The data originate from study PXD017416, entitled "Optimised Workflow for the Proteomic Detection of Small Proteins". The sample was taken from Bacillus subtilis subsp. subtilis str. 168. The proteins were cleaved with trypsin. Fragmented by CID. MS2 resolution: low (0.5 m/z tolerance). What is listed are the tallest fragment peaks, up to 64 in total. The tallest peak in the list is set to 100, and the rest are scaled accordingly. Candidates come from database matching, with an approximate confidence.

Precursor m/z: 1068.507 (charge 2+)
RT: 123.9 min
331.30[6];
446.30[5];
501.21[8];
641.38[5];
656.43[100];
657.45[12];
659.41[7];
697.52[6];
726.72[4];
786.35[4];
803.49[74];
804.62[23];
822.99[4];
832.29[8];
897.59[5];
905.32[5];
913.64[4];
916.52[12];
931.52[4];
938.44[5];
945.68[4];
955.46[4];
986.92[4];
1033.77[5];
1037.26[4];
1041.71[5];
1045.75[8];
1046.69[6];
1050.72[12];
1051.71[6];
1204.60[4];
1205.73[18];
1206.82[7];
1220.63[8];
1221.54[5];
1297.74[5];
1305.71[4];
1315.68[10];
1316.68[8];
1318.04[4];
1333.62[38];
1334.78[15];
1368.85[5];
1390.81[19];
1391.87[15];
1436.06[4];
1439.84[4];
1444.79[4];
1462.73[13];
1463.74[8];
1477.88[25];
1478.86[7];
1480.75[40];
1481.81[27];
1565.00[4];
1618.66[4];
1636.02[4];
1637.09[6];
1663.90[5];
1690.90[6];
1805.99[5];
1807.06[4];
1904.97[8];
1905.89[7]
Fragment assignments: {"331.30": "y3", "446.30": "y4", "656.43": "y6", "916.52": "y8", "1045.75": "y9", "1205.73": "y10", "1390.81": "y12", "1477.88": "y13", "1663.90": "y14", "659.41": "b5", "931.52": "b8", "1220.63": "b10", "1480.75": "b12", "1690.90": "b14", "1805.99": "b15", "641.38": "b5-H2O", "913.64": "b8-H2O", "1315.68": "b11-H2O", "1462.73": "b12-H2O", "1305.71": "a11", "803.49": "b7 or y7", "1333.62": "b11 or y11", "657.45": "y6+i", "1046.69": "y9+i", "1206.82": "y10+i", "1221.54": "b10+i", "1391.87": "y12+i", "1478.86": "y13+i", "1481.81": "b12+i", "1807.06": "b15+i"}
Best candidate: ITEEWSGQC(cam)EIFPLDVGR [0.50] or ITEEWSGQC(cam)ELFPLDVGR [0.50]
Mass alone cannot separate the I and L versions.